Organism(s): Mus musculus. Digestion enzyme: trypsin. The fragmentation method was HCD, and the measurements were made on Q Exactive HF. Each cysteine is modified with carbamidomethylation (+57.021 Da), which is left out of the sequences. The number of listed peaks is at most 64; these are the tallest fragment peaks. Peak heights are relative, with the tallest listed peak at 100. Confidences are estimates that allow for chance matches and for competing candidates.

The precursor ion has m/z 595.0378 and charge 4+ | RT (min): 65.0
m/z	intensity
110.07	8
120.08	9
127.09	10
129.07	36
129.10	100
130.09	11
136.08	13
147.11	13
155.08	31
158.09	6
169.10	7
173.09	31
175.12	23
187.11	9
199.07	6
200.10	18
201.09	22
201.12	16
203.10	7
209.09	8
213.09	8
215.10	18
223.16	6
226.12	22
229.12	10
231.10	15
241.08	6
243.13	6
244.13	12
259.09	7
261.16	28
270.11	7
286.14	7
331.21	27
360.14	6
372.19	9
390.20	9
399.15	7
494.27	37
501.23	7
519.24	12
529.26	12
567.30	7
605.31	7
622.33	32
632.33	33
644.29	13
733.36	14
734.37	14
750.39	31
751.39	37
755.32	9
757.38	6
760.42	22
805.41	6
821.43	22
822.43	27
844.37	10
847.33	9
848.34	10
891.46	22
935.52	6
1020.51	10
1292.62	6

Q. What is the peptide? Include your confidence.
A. GAAEDGDKLDIGNTEMKLEENK (prob. 99%)

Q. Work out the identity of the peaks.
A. 129.07 b2, 129.10 y1-H2O, 130.09 y1-NH3, 147.11 y1, 200.10 b3, 244.13 y2-NH3, 261.16 y2, 286.14 int(DIG), 372.19 y3-H2O, 390.20 y3, 501.23 y4-H2O, 519.24 y4, 632.33 y5, 760.42 y6, 891.46 y7, 1020.51 y8, 1292.62 y11

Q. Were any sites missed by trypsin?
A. The peptide has 2, after K8 and K17.

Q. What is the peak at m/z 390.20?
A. It is y3 at m/z 390.20: the last 3 residues (ENK), charge 1+.

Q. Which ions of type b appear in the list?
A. b2 and b3.

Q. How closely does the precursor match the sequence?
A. Theoretical m/z 595.0351; mass error +4.5 ppm.